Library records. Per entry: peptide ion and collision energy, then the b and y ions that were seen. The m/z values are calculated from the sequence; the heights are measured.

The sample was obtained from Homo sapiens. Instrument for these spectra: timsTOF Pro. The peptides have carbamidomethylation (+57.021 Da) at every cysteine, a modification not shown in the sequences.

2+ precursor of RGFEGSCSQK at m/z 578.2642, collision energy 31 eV
275.171 : 38 <y2> / 361.198 : 49 <b3> / 362.203 : 23 <y3> / 490.241 : 24 <b4> / 522.234 : 17 <y4> /
547.262 : 14 <b5> / 609.266 : 30 <y5> / 634.294 : 100 <b6> / 666.288 : 26 <y6> / 794.325 : 44 <b7> /
881.357 : 17 <b8> / 1009.416 : 18 <b9>

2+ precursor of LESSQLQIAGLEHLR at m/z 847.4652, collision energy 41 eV
243.134 : 34 <b2> / 330.166 : 46 <b3> / 425.262 : 74 <y3> / 545.257 : 65 <b5> / 554.305 : 59 <y4> /
658.341 : 29 <b6> / 667.389 : 10 <y5> / 724.410 : 100 <y6> / 786.399 : 10 <b7> / 795.447 : 96 <y7> /
899.483 : 54 <b8> / 908.531 : 10 <y8> / 970.520 : 10 <b9> / 1036.590 : 65 <y9> / 1140.626 : 10 <b11> /
1149.674 : 36 <y10> / 1269.668 : 27 <b12> / 1451.797 : 50 <y13>

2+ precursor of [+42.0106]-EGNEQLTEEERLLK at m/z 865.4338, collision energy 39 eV
260.197 : 100 <y2> / 373.281 : 32 <y3> / 787.467 : 28 <y6> / 814.358 : 84 <b7> / 916.510 : 11 <y7> /
943.400 : 47 <b8>

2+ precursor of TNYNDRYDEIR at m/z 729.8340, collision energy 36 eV
216.098 : 19 <b2> / 288.203 : 100 <y2> / 379.161 : 21 <b3> / 417.246 : 72 <y3> / 493.204 : 3 <b4> /
532.273 : 16 <y4> / 608.231 : 13 <b5> / 695.336 : 31 <y5> / 764.332 : 25 <b6> / 851.437 : 14 <y6> /
927.396 : 9 <b7> / 966.464 : 13 <y7> / 1042.422 : 27 <b8> / 1080.507 : 11 <y8> / 1171.465 : 32 <b9> /
1243.570 : 12 <y9> / 1284.549 : 15 <b10>

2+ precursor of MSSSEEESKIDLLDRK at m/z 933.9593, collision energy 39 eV
303.214 : 100 <y2> / 418.241 : 97 <y3> / 522.186 : 15 <b5> / 531.325 : 15 <y4> / 644.409 : 69 <y5> /
759.436 : 15 <y6> / 780.272 : 78 <b7> / 872.520 : 14 <y7> / 1087.647 : 69 <y9> / 1108.483 : 39 <b10>

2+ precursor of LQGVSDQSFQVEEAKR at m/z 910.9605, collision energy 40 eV
242.150 : 74 <b2> / 299.171 : 76 <b3> / 374.251 : 44 <y3> / 398.240 : 79 <b4> / 503.294 : 59 <y4> /
600.299 : 64 <b6> / 632.336 : 100 <y5> / 728.357 : 73 <b7> / 731.405 : 39 <y6> / 859.463 : 47 <y7> /
1006.532 : 18 <y8> / 1221.622 : 53 <y10>